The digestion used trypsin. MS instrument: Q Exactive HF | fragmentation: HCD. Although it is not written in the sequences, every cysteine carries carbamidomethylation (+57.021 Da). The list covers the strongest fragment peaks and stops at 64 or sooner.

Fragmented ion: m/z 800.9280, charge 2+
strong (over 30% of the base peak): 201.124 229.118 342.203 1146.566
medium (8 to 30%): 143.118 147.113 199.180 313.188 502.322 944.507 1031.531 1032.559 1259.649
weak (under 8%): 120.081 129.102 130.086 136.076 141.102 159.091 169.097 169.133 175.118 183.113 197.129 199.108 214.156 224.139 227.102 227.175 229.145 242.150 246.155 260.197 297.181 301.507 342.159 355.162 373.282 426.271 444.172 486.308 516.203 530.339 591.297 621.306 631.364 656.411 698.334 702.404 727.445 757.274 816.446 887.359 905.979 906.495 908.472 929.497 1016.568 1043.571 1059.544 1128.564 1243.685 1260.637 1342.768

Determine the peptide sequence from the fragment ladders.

A neutral mass of 1599.841 Da follows from the precursor at m/z 800.9280 with charge 2+.

y ions: C-terminus first, starting mass water plus a proton (19.018):
y1 147.113: +128.095 = K
y2 260.197: +113.084 = L/I
y3 373.282: +113.085 = L/I
y4 502.322: +129.040 = E
y5 631.364: +129.042 = E
y6 702.404: +71.040 = A
y7 816.446: +114.042 = N
y? 944.507: +128.061 = a gap consistent with Q, or A + G
y? 1031.531: +87.024 = S
y? 1146.566: +115.035 = D
y? 1259.649: +113.083 = L/I
How far from the last y ion to MH+? 341.20 = an unresolved gap

Take a proton (1.007) as the start and read the b series from the N-terminus:
b2 229.118: +228.111 = a gap consistent with D + L/I, or E + V, or M + P
b3 342.203: +113.085 = L/I

That gives [228.111]LLDS[128.061]NAEELLK; these steps do not settle the rest. L is written for L/I.

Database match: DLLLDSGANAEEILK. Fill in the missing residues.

DL weighs 228.111, for the gap of 228.111.
GA weighs 128.059, for the gap of 128.061.
Whole peptide: calculated 1599.836 Da, measured 1599.841.

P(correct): 99%
Peaks accounted for:
mz,ion
129.102,y1-H2O
130.086,y1-NH3
147.113,y1
199.180,int. LL-CO
201.124,a2
227.175,int. LL
229.118,b2
260.197,y2
342.203,b3
373.282,y3
444.172,int. NAEE
502.322,y4
631.364,y5
702.404,y6
816.446,y7
944.507,y9
1031.531,y10
1128.564,y11-H2O
1146.566,y11
1259.649,y12